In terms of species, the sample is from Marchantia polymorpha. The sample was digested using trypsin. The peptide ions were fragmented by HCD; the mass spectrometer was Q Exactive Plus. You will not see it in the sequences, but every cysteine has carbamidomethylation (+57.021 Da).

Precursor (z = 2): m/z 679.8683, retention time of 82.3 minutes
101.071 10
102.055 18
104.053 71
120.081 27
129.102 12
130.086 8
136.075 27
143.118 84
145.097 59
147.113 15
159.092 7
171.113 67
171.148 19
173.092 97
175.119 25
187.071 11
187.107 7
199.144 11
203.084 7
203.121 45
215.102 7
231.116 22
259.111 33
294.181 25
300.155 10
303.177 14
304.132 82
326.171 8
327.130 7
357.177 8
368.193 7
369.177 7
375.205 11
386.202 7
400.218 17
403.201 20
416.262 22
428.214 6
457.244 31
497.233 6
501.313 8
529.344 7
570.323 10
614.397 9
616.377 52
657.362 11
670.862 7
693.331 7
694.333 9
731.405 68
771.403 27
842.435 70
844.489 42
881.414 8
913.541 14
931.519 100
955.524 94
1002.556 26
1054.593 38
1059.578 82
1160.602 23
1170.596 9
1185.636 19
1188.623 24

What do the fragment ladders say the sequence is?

Precursor record: m/z 679.8683 | charge 2+ | neutral mass 1357.722 Da.

In the y series, reading runs from the C-terminus and begins at water plus a proton (19.018):
y1 175.119: +156.101 = R
y2 303.177: +128.058 = Q
y3 416.262: +113.085 = L/I
y4 529.344: +113.082 = L/I
y5 616.377: +87.033 = S
y6 731.405: +115.028 = D
y7 844.489: +113.084 = L/I
y8 931.519: +87.030 = S
y9 1002.556: +71.037 = A
y10 1059.578: +57.022 = G
y11 1188.623: +129.045 = E
Last y -> MH+ (whole peptide): 170.11 = a gap (could be A + V, or G + L/I, in either order)

b ladder, starting at 1.007 for a proton, read from the N-terminus:
b2 171.113: +170.106 = a gap (could be A + V, or G + L/I, in either order)
b3 300.155: +129.042 = E
b4 357.177: +57.022 = G
b5 428.214: +71.037 = A

Combined: [170.106 Da]EGASLDSLLQR. These steps give only the mass of each gap. L stands for leucine or isoleucine, which have the same mass.

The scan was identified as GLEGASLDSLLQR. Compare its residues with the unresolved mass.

170.106: GL, 170.106 by calculation
Peptide mass: 1357.720 Da (calculated).

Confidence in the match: firm
Matched peaks: 175.119 y1, 303.177 y2, 416.262 y3, 529.344 y4, 616.377 y5, 731.405 y6, 844.489 y7, 931.519 y8, 1002.556 y9, 1059.578 y10, 1188.623 y11, 171.113 b2, 300.155 b3, 357.177 b4, 428.214 b5, 497.233 b6-H2O, 143.118 a2, 400.218 a5, 670.862 precursor-H2O^2, 101.071 immonium Q, 102.055 immonium E